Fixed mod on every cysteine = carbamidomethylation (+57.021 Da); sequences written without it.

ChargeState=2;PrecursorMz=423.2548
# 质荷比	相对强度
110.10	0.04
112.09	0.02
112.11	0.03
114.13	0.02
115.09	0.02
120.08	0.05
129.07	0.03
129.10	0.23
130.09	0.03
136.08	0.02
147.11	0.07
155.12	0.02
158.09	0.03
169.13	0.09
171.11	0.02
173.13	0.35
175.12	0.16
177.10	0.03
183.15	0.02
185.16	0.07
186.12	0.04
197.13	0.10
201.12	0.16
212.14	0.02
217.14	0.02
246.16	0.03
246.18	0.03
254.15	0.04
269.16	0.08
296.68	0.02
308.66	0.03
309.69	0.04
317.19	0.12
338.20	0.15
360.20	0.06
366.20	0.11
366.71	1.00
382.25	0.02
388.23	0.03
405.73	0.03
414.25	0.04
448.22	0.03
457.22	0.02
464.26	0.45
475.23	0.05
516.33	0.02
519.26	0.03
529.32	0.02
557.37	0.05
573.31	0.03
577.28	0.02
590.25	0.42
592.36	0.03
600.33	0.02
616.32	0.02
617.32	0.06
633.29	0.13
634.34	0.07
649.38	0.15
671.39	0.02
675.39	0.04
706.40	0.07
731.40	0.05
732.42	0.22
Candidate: unknown
Neutral mass: 844.495 Da

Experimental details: Precursors were fragmented using HCD; instrument: Orbitrap Fusion ETD. Material: synthetic peptides.